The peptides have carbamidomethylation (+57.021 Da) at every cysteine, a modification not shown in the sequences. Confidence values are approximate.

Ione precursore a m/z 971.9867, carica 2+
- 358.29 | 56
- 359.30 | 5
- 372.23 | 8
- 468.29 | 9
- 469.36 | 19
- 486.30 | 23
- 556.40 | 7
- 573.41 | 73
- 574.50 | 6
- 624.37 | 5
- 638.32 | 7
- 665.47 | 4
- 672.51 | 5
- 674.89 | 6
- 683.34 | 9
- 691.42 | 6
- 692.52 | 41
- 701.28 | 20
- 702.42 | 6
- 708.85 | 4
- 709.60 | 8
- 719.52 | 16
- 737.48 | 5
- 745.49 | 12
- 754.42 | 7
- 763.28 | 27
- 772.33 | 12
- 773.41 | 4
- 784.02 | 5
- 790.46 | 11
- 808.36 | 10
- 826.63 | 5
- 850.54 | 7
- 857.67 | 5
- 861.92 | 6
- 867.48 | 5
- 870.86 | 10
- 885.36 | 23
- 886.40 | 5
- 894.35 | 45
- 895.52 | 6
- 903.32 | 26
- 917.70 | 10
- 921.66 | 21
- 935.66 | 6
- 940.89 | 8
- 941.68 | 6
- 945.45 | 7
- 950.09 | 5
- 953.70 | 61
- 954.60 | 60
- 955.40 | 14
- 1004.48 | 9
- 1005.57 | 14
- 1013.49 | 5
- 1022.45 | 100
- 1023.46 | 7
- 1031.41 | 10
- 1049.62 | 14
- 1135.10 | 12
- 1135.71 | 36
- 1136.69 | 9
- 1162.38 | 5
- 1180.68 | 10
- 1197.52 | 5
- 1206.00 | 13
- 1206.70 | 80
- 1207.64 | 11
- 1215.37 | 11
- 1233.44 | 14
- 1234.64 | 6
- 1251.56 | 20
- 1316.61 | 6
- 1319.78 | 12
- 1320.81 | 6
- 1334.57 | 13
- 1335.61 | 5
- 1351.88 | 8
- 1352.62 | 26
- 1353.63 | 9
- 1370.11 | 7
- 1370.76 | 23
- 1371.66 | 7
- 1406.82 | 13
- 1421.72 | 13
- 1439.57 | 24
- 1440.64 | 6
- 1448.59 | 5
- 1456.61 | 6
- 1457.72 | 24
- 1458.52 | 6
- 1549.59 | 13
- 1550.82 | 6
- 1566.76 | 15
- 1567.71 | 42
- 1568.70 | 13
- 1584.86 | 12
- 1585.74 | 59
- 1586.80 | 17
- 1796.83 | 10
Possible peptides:
1. TTSSCSIAIQMALSQPNK[Label:13C(6)] 0.99
Precursor mass error: -0.3 ppm
Intensity explained: 38%
Cleavages seen: 10 of 17
Source protein: ATPase GET3 (GET3, Q12154)
Organism: Saccharomyces cerevisiae
Neutral mass: 1941.959 Da
Stretches of unproven order: L13-K18
Labelled peaks: 692.52 y6 | 763.28 y7 | 894.35 y8 | 1022.45 y9 | 1135.71 y10 | 1206.70 y11 | 1319.78 y12 | 1406.82 y13 | 1566.76 y14 | 784.02 y14++ | 870.86 y16++ | 624.37 b6 | 737.48 b7 | 808.36 b8 | 1049.62 b10 | 1180.68 b11 | 1251.56 b12 | 745.49 y7-H2O | 1004.48 y9-H2O | 1005.57 y9-NH3 | 790.46 b8-H2O | 903.32 b9-H2O | 1031.41 b10-H2O | 1233.44 b12-H2O | 921.66 y17++ or b9 | 895.52 y8 M+1 | 1023.46 y9 M+1 | 1136.69 y10 M+1 | 1207.64 y11 M+1 | 1320.81 y12 M+1

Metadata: The sample is from Saccharomyces cerevisiae. Experimental condition: material: mother cells; treatment: alpha-factor synchronization; time: one cell cycle after G1 release; fraction: fraction 22. Enzyme used for proteolysis: trypsin. The data come from LTQ Orbitrap. Fragment tolerance: 0.5 m/z.